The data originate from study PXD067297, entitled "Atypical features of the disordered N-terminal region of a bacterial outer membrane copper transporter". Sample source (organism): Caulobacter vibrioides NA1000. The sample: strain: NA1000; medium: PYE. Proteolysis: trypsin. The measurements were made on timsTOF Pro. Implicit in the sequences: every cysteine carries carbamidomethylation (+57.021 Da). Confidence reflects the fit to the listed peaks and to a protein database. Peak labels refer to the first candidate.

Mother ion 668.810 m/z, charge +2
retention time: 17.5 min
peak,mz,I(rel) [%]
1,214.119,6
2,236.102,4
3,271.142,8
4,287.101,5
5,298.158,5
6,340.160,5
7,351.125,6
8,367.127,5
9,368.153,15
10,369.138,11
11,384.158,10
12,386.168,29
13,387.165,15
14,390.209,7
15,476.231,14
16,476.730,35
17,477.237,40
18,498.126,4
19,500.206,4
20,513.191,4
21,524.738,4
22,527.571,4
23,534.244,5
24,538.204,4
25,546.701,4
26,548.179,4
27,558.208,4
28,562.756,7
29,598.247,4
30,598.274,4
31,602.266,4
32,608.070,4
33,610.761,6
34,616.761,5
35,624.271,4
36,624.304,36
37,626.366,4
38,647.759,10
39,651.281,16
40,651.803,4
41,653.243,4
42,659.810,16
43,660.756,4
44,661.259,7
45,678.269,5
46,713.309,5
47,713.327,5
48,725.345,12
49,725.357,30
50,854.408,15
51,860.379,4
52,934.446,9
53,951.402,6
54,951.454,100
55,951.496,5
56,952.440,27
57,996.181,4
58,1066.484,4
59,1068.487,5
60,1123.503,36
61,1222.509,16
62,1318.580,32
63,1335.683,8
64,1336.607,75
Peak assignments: {"y3 +SQR": 390.209, "y4 +S": 477.237, "y5 +F": 624.304, "y6 +T": 725.357, "y7 +E": 854.408, "y8 +P": 951.454, "y8++": 476.231, "y9 +D": 1066.484, "y10 +G": 1123.503, "b2 +VN": 214.119, "b3 +G": 271.142, "b4 +D": 386.168, "b7 +PET": 713.309, "b8 +F": 860.379, "y9-H2O++": 524.738, "y11-NH3++": 610.761, "b4-H2O": 368.153, "b4-NH3": 369.138, "precursor-H2O++": 659.810, "precursor": 1336.607, "internal-NGD": 287.101}
First choice: VNGDPETFSSQR (prob. 99%)
Formula: C55H85N17O22 | Explained intensity: 58% | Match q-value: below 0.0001 | Source protein: Cytochrome P450 CypX (CCNA_00995, A0A0H3C733) | Neutral mass: 1335.605 Da